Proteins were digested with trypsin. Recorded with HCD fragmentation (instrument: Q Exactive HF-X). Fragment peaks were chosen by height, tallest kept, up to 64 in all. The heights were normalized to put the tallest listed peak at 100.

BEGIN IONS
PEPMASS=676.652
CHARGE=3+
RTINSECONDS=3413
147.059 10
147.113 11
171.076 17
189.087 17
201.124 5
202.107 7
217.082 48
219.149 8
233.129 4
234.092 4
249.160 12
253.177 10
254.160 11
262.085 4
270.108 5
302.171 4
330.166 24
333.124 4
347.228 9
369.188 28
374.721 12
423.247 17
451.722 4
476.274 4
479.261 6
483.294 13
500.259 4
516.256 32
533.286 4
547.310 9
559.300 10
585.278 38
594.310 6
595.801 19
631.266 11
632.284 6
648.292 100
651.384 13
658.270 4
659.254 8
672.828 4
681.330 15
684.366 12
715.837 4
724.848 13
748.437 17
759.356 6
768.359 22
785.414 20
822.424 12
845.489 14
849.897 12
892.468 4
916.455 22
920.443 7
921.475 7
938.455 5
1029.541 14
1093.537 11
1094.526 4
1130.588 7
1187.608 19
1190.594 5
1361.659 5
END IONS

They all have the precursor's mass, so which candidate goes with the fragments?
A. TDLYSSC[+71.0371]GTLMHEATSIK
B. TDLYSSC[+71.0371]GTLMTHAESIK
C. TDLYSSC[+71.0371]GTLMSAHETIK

(B)
Tally of matched b and y ions: 15 for A, 18 for B and 14 for C.

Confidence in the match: 0.90
Fragment ions:
  147.113 y_1
  189.087 a_2
  217.082 b_2
  302.171 a_3
  330.166 b_3
  333.124 int. C[+71.0371]GT
  347.228 y_3
  476.274 y_4
  547.310 y_5
  594.310 y_11++
  681.330 y_12++
  684.366 y_6
  715.837 y_13-H2O++
  724.848 y_13++
  759.356 y_14-H2O++
  768.359 y_14++
  785.414 y_7
  849.897 y_15++
  916.455 y_8
  1029.541 y_9
  1130.588 y_10
  1187.608 y_11
  1361.659 y_12